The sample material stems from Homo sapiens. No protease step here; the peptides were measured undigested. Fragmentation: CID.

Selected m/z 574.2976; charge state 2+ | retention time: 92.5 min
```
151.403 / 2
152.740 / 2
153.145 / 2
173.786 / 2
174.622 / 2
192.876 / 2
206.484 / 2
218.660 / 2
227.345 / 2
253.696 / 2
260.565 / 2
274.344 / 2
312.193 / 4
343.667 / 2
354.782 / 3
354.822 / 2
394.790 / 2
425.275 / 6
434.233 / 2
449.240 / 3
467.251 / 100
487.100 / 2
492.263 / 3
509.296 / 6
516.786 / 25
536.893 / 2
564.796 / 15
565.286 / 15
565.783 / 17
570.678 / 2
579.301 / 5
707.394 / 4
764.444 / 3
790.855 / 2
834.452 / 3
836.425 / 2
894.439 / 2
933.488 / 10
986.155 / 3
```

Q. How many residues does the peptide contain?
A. It contains 9 residues.

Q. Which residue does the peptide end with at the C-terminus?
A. F = phenylalanine.

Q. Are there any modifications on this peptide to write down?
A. No modifications to list.

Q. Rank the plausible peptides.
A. DVPEKWARF
Reliability: 99%

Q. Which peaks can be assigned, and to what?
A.
y7(2+)	467.25
y8(2+)	516.79
parent-NH3(2+)	565.78
parent-H2O(2+)	565.29
y7	933.49
y4	579.30
y5	707.39
y6	836.43